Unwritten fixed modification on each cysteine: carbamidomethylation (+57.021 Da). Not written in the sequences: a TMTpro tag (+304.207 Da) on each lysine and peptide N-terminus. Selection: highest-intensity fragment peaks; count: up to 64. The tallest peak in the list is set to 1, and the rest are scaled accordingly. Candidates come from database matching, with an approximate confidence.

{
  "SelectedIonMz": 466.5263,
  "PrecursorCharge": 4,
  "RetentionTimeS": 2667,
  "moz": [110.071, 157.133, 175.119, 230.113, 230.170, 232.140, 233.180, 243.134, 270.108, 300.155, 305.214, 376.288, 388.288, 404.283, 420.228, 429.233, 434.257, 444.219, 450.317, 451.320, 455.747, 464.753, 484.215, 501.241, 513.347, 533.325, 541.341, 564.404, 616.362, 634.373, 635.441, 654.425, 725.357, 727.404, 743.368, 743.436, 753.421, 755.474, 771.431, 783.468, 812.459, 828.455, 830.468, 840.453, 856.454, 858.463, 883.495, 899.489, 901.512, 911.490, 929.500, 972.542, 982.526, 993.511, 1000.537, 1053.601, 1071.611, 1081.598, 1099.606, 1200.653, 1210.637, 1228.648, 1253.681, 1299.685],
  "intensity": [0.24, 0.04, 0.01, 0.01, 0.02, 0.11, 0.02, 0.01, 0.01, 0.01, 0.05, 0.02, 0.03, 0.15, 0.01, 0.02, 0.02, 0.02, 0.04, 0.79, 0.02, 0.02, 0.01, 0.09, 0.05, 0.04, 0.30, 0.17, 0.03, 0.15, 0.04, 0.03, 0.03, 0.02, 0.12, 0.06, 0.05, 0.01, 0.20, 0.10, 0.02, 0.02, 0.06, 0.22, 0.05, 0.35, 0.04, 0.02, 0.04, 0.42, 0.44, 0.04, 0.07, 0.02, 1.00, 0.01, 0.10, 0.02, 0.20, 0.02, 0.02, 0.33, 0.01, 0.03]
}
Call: EVTHSAAVEALK
Estimated confidence: very strong
PTMs: only the fixed ones
Formula: C70[13C]14H141N17[15N]4O25
Explained intensity: 77%
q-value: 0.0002
Protein match: Disks large homolog 4 (Dlg4, P31016)
Peak labels: 110.071 imm H, 230.113 internal-SAA, 300.155 internal-AVE, 305.214 cleaved tag, 434.257 b1, 451.320 y1, 533.325 b2, 564.404 y2, 616.362 b3-H2O, 634.373 b3, 635.441 y3, 743.436 a4, 753.421 b4-H2O, 771.431 b4, 830.468 a5, 840.453 b5-H2O, 858.463 b5, 911.490 b6-H2O, 929.500 b6, 972.542 a7, 982.526 b7-H2O, 1000.537 b7, 1071.611 a8, 1081.598 b8-H2O, 1099.606 b8, 1200.653 a9, 1210.637 b9-H2O, 1228.648 b9, 1299.685 b10
Looks chimeric with: VHIEIGPDGR [z=3] - 175.119 y1, 232.140 y2, 444.219 y4, 501.241 y5, 541.341 b2, 654.425 b3, 743.368 y7, 783.468 b4, 856.454 y8, 993.511 y9

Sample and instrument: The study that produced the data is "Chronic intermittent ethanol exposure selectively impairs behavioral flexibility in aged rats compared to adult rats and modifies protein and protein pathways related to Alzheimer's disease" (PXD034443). Sample: Rattus norvegicus. Recorded for this sample: material: hippocampus; time: aged (70 weeks old at start); tmt mix: ethanol gavage and water gavage rats; fraction: 22. Proteins were cut into peptides with trypsin. Data acquired on Q Exactive HF.